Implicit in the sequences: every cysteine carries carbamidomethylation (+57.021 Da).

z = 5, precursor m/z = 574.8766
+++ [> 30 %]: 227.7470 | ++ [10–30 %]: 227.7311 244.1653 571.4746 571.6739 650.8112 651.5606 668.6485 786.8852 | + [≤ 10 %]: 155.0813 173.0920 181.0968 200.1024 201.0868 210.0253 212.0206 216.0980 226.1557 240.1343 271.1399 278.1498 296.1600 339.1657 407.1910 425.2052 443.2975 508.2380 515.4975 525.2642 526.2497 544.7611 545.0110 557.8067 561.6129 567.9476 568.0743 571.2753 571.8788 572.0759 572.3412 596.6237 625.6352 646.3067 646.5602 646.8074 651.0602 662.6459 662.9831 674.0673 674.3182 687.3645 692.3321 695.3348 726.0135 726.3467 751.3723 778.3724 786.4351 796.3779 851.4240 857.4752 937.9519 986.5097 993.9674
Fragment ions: 244.1653 -> y2 | 443.2975 -> y4 | 572.3412 -> y5 | 687.3645 -> y6 | 786.4351 -> y7 | 857.4752 -> y8 | 986.5097 -> y9 | 557.8067 -> y10^2+ | 751.3723 -> y13^2+ | 786.8852 -> y14^2+ | 596.6237 -> y16^3+ | 937.9519 -> y17^2+ | 625.6352 -> y17^3+ | 668.6485 -> y18^3+ | 692.3321 -> y19^3+ | 726.0135 -> y20^3+ | 271.1399 -> b3 | 695.3348 -> b7 | 796.3779 -> b8 | 226.1557 -> y2-H2O | 993.9674 -> y18-NH3^2+ | 778.3724 -> b8-H2O | 571.2753 -> parent-H2O^5+ | 571.4746 -> parent-NH3^5+ | 278.1498 -> internal-PPT-H2O | 296.1600 -> internal-PPT | 425.2052 -> internal-PPTE | 526.2497 -> internal-PPTET | 571.6739 -> parent-NH3^5+ 13C | 571.8788 -> parent-NH3^5+ 13C2 | 572.0759 -> parent-NH3^5+ 13C3 | 726.3467 -> y20^3+ 13C
Proposed sequence: AAQPPTETAESSQAEEEKEAVDEAKPK
Match confidence: confident
Share of listed intensity explained: 42%; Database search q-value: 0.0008

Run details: Cleaved with trypsin. Precursors were fragmented using HCD.